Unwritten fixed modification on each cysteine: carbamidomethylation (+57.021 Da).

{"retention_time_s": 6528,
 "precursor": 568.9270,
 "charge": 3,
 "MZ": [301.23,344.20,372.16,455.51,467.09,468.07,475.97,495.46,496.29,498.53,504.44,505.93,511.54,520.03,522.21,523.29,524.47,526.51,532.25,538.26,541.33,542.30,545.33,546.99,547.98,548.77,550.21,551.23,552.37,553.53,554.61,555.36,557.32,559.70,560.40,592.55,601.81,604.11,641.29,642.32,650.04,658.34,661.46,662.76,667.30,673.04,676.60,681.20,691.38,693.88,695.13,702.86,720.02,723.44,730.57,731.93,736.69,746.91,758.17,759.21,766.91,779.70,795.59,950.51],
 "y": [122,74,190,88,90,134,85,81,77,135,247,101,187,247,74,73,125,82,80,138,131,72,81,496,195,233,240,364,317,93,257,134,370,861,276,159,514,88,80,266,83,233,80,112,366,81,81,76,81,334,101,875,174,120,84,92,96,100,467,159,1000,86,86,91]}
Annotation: 555.36: y5+; 642.32: y6+ +S; 601.81: y10++; 667.30: y11++ +M; 702.86: y12++ +A; 766.91: y13++ +Q; 301.23: b2+ +[+43.0058]-EQ; 372.16: b3+ +A; 950.51: b7+; 475.97: b7++; 532.25: b8++ +L; 736.69: b12++; 538.26: y5-NH3+; 344.20: a3+
Best hit: [+43.0058]-EQAMYHFLSGYTSK, 90%
Share of listed intensity explained: 32%

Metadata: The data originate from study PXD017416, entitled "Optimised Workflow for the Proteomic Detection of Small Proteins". The sample derives from Bacillus subtilis subsp. subtilis str. 168. Conditions of this sample: strain: 168 trp+; material: cells; extract: Lys-C digest; method: LTQ Orbitrap Elite, CID. The fragmentation method was CID. Expect fragment mass errors of up to 0.5 m/z.